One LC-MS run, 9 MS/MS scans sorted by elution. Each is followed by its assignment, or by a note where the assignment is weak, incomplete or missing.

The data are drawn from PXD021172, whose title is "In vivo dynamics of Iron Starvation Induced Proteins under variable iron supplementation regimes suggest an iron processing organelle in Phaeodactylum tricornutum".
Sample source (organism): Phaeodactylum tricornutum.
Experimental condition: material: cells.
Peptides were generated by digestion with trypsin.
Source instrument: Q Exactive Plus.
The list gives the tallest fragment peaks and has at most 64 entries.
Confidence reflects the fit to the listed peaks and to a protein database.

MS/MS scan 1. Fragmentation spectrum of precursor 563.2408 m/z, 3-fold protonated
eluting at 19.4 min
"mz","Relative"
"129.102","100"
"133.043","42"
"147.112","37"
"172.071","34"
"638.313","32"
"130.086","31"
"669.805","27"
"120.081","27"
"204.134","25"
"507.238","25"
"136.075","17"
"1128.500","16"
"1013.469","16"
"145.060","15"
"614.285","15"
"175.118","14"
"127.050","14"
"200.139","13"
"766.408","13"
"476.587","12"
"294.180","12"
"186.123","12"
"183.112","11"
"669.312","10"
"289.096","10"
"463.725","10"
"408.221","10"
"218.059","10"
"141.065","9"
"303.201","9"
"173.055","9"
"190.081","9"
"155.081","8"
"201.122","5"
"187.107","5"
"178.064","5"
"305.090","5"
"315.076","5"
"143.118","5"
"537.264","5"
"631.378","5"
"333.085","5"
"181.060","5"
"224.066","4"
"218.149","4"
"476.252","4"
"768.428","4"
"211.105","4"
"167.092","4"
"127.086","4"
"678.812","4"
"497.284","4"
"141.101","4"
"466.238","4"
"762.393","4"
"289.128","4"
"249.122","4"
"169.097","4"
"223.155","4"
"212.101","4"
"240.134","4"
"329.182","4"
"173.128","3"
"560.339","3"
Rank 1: N[Deamidated]GC[Carbamidomethyl]QVDSC[Carbamidomethyl]KTENFK
Conf.: very strong, 98%
Modifications: deamidation on N1, carbamidomethylation on C3 and carbamidomethylation on C8 | Chemical formula: C67H106N20O27S2 | Share of listed intensity explained: 62% | Residues the ladder does not order: N1-G2
Identified fragments: y1-H2O = 129.102 | Imm-C(cam) = 133.043 | y1 = 147.112 | y5 = 638.313 | y1-NH3 = 130.086 | y11-NH3++ = 669.805 | Imm-F = 120.081 | y8++ = 507.238 | y9 = 1128.500 | y8 = 1013.469 | a2 = 145.060 | y10++ = 614.285 | y6 = 766.408 | y2 = 294.180 | y11-H2O++ = 669.312 | int. C[Carbamidomethyl]Q = 289.096 | y7++ = 463.725 | y3 = 408.221 | int. GC[Carbamidomethyl] = 218.059 | b2 = 173.055 | a3 = 305.090 | b3-H2O = 315.076 | y4 = 537.264 | b3 = 333.085

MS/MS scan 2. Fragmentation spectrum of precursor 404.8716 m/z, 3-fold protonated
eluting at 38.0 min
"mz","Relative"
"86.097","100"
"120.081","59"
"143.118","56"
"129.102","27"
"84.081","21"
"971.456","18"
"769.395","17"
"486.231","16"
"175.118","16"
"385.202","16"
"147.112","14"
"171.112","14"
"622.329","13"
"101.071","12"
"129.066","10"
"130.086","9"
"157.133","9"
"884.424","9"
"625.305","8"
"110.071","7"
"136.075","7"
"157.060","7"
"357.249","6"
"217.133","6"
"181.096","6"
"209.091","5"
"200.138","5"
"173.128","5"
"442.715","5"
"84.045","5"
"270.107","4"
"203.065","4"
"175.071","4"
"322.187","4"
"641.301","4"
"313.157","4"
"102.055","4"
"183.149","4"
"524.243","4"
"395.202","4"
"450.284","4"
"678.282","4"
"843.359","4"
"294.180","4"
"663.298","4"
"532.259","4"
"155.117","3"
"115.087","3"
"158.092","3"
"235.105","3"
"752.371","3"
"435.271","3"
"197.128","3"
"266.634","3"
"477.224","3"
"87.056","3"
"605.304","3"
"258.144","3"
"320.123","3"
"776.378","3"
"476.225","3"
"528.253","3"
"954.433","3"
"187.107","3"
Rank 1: AGLSDFD[Carbamidomethyl]RFK
Conf.: strong, 90%
Modifications: carbamidomethylation on D7 | Chemical formula: C54H81N15O17 | Share of listed intensity explained: 73% | Residues the ladder does not order: A1-G2
Identified fragments: Imm-L/I = 86.097 | Imm-F = 120.081 | int. GL-CO = 143.118 | y1-H2O = 129.102 | Imm-K-NH3 = 84.081 | y7 = 971.456 | y5 = 769.395 | y7++ = 486.231 | y5++ = 385.202 | y1 = 147.112 | int. GL = 171.112 | y4 = 622.329 | a2 = 101.071 | b2 = 129.066 | y1-NH3 = 130.086 | y6 = 884.424 | y3-NH3++ = 217.133 | y6++ = 442.715 | int. SD = 203.065 | int. SD-CO = 175.071 | y3 = 450.284 | y2 = 294.180 | y5-NH3 = 752.371 | y7-H2O++ = 477.224 | y4-NH3 = 605.304 | int. GLS = 258.144 | int. FD[Carbamidomethyl] = 320.123 | int. FD[Carbamidomethyl]R = 476.225 | y7-NH3 = 954.433

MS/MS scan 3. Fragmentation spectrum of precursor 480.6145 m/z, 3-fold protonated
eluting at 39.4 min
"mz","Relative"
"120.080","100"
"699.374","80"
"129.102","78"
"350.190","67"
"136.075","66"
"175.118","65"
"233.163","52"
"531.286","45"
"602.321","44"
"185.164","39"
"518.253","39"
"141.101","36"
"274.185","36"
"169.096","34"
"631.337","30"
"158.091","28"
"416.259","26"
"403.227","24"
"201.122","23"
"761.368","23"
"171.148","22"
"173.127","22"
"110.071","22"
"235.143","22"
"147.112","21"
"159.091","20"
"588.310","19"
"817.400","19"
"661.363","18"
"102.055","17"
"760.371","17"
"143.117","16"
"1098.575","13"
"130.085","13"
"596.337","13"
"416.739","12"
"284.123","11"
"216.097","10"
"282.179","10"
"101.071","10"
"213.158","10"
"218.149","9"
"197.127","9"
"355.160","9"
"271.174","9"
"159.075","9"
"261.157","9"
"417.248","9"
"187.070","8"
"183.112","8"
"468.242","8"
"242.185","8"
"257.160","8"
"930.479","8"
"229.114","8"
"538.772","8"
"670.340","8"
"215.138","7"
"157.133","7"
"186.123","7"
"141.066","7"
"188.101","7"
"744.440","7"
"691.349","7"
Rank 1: VIKPALGELDEVR selected as M+1
Conf.: very strong, 99%
Modifications: none | Chemical formula: C64H111N17O20 | Share of listed intensity explained: 24% | Residues the ladder does not order: V1-I2, P4-A5, G7-E8
Identified fragments: y1 = 175.118 | a2 = 185.164 | y4 = 518.253 | y2 = 274.185 | y5 = 631.337 | y1-NH3 = 158.091 | y3 = 403.227 | y7 = 817.400 | Imm-E = 102.055 | y10 = 1098.575 | int. PAL = 282.179 | b2 = 213.158 | int. PALGE = 468.242 | y2-NH3 = 257.160 | y8 = 930.479

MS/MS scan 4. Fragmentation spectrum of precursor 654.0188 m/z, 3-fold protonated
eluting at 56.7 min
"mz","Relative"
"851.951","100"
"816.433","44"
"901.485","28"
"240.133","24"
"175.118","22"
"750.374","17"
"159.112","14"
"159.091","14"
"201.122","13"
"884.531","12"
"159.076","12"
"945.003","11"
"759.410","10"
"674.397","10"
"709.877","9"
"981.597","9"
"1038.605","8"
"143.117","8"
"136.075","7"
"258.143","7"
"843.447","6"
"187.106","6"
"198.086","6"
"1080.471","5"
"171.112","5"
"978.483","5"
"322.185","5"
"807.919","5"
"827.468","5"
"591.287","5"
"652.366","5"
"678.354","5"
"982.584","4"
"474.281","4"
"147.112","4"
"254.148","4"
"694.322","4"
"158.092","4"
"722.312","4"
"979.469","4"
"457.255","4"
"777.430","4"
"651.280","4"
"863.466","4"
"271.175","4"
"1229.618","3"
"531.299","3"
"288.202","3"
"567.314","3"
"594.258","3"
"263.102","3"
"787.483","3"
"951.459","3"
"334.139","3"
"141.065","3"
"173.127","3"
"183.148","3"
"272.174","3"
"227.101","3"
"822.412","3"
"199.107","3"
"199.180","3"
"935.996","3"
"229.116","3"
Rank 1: TGVANEAALSSLPIDKVPR with a sodium ion in place of a proton (+21.982 Da); the site is not settled
Conf.: weak, 40%
Identified fragments: y16++ = 851.951 | y15++ = 816.433 | y17++ = 901.485 | b3-H2O = 240.133 | y1 = 175.118 | int. LS = 201.122 | b2 = 159.076 | y14++ = 759.410 | int. VA-CO = 143.117 | b3 = 258.143 | y16-NH3++ = 843.447 | int. VA = 171.112 | y15-NH3++ = 807.919 | y1-NH3 = 158.092 | b6 = 594.258 | b2-H2O = 141.065 | int. LS-CO = 173.127 | y2 = 272.174 | int. ID = 229.116

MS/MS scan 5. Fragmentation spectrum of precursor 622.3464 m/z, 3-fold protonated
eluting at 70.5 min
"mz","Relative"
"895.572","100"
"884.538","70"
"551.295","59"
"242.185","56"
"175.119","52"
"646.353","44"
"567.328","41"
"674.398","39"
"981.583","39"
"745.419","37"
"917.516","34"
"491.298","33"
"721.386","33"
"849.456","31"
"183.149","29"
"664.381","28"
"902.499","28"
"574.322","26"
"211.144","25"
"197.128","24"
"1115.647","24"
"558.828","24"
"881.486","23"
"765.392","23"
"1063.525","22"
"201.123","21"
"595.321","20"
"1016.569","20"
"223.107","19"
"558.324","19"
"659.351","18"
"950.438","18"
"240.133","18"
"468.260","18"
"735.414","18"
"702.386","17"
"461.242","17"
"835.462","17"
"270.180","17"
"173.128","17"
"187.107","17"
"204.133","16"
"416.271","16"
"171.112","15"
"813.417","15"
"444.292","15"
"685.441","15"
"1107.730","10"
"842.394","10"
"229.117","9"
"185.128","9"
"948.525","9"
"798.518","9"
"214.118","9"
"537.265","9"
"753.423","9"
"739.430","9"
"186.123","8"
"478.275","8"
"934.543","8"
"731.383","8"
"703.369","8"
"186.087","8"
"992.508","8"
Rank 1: APLVPN[Deamidated]GAPVVNALFTQR
Conf.: moderate, 80%
Identified fragments: y4 = 551.295 | y1 = 175.119 | b10 = 917.516 | b8 = 721.386 | y7 = 849.456 | y5 = 664.381 | b11 = 1016.569 | y6 = 735.414 | y8 = 948.525 | b8-H2O = 703.369

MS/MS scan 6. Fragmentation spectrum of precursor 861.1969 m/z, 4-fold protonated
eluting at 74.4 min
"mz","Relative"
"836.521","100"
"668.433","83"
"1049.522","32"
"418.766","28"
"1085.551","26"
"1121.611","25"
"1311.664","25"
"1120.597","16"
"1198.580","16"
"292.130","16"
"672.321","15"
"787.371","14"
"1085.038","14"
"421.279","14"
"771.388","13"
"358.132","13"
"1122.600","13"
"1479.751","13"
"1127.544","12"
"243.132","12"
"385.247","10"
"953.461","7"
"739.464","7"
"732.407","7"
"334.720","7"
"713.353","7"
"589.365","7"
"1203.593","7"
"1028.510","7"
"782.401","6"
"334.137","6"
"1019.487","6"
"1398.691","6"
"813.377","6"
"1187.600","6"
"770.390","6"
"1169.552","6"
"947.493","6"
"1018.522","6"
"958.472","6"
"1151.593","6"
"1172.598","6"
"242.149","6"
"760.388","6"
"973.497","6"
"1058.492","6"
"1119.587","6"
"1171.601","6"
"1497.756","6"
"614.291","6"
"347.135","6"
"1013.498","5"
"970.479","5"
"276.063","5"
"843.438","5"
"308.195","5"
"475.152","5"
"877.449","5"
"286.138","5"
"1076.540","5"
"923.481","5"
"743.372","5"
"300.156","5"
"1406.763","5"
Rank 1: TFLDHVGQTQAISVKDLEDAVSSYPAPPLITK selected as M+1
Conf.: strong, 90%
Modifications: none | Chemical formula: C155H246N38O50 | Share of listed intensity explained: 56% | Residues the ladder does not order: T1-H5, Q8-Q10, K15-D19, V21-Y24, P27-K32
Identified fragments: y8 = 836.521 | y6 = 668.433 | b19++ = 1049.522 | y8++ = 418.766 | b12 = 1311.664 | b11 = 1198.580 | b20++ = 1085.038 | int. PPLI = 421.279 | b7 13C = 771.388 | b14-H2O = 1479.751 | b10 = 1127.544 | int. LE = 243.132 | y7 = 739.464 | y6++ = 334.720 | b6 = 713.353 | int. PAPPLI = 589.365 | b13 = 1398.691 | b7 = 770.390 | b14 = 1497.756 | b5 = 614.291 | int. PPL = 308.195 | int. DAV = 286.138 | b20-NH3++ = 1076.540

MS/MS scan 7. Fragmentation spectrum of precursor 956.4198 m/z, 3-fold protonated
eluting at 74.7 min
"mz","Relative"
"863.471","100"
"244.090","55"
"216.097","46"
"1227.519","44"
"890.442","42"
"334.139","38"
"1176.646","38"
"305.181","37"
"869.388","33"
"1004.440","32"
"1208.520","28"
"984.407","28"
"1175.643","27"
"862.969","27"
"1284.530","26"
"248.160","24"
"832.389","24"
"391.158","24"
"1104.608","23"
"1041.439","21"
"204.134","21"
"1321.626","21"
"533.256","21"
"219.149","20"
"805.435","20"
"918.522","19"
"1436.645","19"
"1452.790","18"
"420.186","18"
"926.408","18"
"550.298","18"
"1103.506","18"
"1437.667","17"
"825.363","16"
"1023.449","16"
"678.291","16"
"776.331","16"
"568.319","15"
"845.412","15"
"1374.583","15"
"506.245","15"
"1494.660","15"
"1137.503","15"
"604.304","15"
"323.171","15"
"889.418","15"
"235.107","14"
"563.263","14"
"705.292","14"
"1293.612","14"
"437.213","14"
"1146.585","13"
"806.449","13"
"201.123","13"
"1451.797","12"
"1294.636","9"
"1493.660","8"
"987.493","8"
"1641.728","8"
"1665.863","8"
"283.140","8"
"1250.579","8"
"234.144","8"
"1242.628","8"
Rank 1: not identified

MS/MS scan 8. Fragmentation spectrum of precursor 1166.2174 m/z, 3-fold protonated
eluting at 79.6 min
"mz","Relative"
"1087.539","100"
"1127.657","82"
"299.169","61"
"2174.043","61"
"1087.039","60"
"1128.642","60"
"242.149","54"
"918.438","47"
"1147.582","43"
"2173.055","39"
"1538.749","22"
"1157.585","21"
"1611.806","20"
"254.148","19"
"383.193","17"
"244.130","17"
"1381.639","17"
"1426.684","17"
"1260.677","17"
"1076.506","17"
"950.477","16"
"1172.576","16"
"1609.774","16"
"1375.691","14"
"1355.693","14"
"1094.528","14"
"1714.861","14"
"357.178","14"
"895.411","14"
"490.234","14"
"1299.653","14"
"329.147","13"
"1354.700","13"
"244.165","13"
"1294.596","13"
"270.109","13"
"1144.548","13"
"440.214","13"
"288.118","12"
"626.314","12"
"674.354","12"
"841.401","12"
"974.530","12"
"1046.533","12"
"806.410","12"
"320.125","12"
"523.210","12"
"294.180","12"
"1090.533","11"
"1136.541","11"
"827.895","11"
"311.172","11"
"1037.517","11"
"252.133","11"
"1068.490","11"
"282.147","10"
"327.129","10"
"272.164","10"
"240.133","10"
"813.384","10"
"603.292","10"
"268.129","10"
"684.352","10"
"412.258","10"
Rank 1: VATEGYGDDGTSGIPATFFAYDITKWELNSNR selected as M+1
Conf.: strong, 90%
Modifications: none | Chemical formula: C156H227N39O53 | Share of listed intensity explained: 42% | Residues the ladder does not order: V1-T3, E4-I14, P15-F19, W26-L28, N29-R32
Identified fragments: y18++ 13C = 1087.539 | y18 13C = 2174.043 | y18++ = 1087.039 | y7 = 918.438 | y9 = 1147.582 | y18 = 2173.055 | y12 = 1538.749 | b3-H2O = 254.148 | b4-H2O = 383.193 | y10 = 1260.677 | y13 = 1609.774 | y11 = 1375.691 | int. ELN = 357.178 | y4 = 490.234 | a3 = 244.165 | int. TEG-H2O = 270.109 | b5-H2O = 440.214 | int. TEG = 288.118 | y8 = 1046.533 | b3 = 272.164

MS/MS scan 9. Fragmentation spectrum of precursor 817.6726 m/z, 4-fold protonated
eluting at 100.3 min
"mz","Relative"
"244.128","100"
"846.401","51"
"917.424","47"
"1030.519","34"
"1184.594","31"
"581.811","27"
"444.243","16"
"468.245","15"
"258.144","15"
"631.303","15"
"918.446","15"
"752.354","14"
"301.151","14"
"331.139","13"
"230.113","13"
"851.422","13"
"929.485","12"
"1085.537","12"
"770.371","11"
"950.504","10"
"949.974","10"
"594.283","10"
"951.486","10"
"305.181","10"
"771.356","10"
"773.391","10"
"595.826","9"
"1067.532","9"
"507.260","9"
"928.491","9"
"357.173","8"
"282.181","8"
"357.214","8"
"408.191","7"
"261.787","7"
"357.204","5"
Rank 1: SGISPFYVSFVLAPLASNASEVIASQYYASK selected as M+1
Conf.: strong, 90%
Modifications: none | Chemical formula: C152H228N34O46 | Share of listed intensity explained: 49% | Residues the ladder does not order: S1-I3, S4-Y7, S9-F10, L12-A13, P14-V22, S25-Q26, A29-K31
Identified fragments: y7 = 846.401 | y8 = 917.424 | y9 = 1030.519 | b11 = 1184.594 | y4 = 468.245 | b3 = 258.144 | y5 = 631.303 | b7 = 752.354 | b8 = 851.422 | b10 = 1085.537 | y18++ = 949.974 | y3 = 305.181 | b10-H2O = 1067.532 | y9-NH3++ = 507.260 | int. LAP = 282.181 | int. PFY = 408.191